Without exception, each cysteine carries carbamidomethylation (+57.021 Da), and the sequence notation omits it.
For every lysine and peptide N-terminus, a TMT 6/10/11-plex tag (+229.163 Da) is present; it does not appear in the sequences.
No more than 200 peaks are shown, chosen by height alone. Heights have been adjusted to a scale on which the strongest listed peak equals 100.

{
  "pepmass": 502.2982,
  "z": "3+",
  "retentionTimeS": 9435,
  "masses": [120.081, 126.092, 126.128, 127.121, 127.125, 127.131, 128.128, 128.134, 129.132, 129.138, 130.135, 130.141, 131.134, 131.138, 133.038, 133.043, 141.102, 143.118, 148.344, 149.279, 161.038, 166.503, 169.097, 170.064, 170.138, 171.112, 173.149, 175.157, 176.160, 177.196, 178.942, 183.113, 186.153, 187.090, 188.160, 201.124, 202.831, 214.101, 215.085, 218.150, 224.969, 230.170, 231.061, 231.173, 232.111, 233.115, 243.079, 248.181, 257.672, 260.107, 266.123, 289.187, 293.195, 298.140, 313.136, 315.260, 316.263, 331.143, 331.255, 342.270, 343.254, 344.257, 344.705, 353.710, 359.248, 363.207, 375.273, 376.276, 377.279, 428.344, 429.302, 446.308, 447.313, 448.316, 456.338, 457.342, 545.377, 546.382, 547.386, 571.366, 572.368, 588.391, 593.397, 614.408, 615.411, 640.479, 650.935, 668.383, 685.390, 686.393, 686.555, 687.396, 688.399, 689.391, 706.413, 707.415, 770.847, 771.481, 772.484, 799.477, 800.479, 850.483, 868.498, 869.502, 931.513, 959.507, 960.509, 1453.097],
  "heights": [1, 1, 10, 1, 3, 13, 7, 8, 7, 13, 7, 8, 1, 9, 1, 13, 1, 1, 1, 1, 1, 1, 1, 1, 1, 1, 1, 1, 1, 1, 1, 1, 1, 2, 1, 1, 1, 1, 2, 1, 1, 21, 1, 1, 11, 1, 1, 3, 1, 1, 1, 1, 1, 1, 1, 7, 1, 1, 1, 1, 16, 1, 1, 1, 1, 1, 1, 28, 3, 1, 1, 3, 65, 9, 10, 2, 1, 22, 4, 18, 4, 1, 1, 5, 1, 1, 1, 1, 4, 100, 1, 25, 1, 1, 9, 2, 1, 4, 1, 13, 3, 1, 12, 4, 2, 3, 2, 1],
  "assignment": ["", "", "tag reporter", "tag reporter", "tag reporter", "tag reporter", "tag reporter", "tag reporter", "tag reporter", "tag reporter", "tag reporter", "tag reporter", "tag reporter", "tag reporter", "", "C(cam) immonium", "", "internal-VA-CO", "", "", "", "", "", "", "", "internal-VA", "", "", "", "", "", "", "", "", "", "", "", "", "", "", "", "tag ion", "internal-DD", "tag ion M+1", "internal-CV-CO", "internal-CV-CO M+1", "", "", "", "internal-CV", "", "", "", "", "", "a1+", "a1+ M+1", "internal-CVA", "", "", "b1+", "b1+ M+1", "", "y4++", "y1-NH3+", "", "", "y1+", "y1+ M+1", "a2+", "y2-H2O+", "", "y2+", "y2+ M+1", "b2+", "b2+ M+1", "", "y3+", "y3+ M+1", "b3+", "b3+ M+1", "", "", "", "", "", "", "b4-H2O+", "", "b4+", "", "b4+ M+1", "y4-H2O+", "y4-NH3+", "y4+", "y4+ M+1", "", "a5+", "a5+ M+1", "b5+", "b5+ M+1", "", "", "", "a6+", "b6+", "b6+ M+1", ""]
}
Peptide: ILDDICVAK [99%]
PTMs: only the fixed ones
Calculated monoisotopic mass: 1503.8736 Da
Precursor error: -0.6 ppm
Intensity explained: 90%
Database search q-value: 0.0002
Protein's organism: Homo sapiens
Neutral mass: 1503.873 Da

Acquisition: Organism: Homo sapiens. Proteolysis: trypsin. Instrument: Q Exactive (fragmentation by HCD).